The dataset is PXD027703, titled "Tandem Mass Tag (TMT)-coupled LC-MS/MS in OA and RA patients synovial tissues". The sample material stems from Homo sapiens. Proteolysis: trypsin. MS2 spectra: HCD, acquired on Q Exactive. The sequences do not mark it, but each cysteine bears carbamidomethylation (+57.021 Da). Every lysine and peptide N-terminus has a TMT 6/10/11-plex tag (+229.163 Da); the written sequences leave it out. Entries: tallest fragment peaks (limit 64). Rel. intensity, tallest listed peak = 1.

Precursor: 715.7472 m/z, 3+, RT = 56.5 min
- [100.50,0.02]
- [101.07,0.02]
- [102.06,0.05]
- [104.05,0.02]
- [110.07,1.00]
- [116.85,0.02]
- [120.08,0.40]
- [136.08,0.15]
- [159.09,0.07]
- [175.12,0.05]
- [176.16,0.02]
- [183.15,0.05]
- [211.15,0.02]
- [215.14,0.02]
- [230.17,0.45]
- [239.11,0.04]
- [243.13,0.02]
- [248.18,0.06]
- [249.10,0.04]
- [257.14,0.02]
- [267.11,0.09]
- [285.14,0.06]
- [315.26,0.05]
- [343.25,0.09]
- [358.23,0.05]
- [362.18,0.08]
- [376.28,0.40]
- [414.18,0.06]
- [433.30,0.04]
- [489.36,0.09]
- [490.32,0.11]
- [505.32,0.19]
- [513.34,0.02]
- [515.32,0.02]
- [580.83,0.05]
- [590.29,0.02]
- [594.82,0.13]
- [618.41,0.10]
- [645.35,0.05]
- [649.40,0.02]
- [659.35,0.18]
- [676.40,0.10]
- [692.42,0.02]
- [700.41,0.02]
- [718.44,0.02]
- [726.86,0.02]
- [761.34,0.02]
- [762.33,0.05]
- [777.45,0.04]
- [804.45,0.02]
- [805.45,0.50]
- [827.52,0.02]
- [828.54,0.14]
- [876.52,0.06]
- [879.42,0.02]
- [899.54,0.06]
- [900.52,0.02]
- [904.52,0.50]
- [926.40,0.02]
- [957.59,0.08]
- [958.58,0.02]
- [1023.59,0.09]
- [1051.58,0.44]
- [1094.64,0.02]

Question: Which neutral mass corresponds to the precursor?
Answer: 2144.220 Da, found by subtracting 1.00728 from the m/z and multiplying the difference by 3.

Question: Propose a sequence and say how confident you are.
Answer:
#1 IFWEVFHELPLEK (prob. 99%)

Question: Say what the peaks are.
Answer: 110.07 = Imm-H, 904.52 = b5+, 805.45 = b4+, 230.17 = tag ion, 1051.58 = b6+, 376.28 = y1+, 120.08 = Imm-F, 505.32 = y2+, 659.35 = b8++, 828.54 = y5+, 594.82 = b7++, 490.32 = b2+, 676.40 = b3+, 618.41 = y3+, 343.25 = b1+, 1023.59 = a6+, 267.11 = int. HE, 957.59 = y6+, 159.09 = Imm-W, 414.18 = int. FHE, 285.14 = int. FH, 876.52 = a5+, 315.26 = a1+, 358.23 = y4++, 102.06 = Imm-E, 183.15 = int. LP-CO, 239.11 = int. HE-CO, 249.10 = int. HE-H2O, 777.45 = a4+, 243.13 = int. EL, 211.15 = int. LP, 215.14 = int. EL-CO, 1094.64 = y7+, 257.14 = int. FH-CO

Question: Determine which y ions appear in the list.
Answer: y1, y2, y3, y4, y5, y6 and y7.

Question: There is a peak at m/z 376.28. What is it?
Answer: m/z 376.28 is labelled y1+, which refers to the last residue (K), charge 1+.